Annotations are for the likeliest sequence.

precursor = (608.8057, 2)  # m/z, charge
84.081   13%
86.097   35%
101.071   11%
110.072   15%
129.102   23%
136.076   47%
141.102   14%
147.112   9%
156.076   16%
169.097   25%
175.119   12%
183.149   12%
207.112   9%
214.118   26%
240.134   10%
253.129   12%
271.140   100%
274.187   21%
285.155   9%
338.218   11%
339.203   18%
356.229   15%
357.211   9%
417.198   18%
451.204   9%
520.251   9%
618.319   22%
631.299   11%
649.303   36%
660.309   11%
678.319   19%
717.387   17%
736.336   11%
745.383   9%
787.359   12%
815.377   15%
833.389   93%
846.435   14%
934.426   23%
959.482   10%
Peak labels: y1 at 156.076, y4 at 451.204, y6 at 649.303, y7 at 736.336, y8 at 833.389, y8^2 at 417.198, b2 at 214.118, b3 at 271.140, y6-18 at 631.299, y8-18 at 815.377, b3-18 at 253.129, int. NGL at 285.155, int. PSPTH at 520.251, L/I immonium at 86.097, H immonium at 110.072
Best candidate: VNGLPSPTHSAH
Match confidence: 99%
Other candidates: nothing close
PTMs: none; Formula: C52H81N17O17; Calculated monoisotopic mass: 1215.5996 Da; Precursor mass error: -2.3 ppm; Cleavages seen: 7 of 11; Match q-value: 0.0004; Protein's organism: Mus musculus; Neutral mass: 1215.597 Da; Cleavage: one end was not made by the enzyme; Order taken from the database: V1-N2, P7-T8, H9-A11

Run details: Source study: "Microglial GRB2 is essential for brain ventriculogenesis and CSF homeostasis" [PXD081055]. The sample originates from Mus musculus. Sample details: material: whole brain; genotype: wild type (Grb2 fl/fl control). Peptides were generated by digestion with trypsin. Note that the data were acquired on Q Exactive Plus with HCD fragmentation.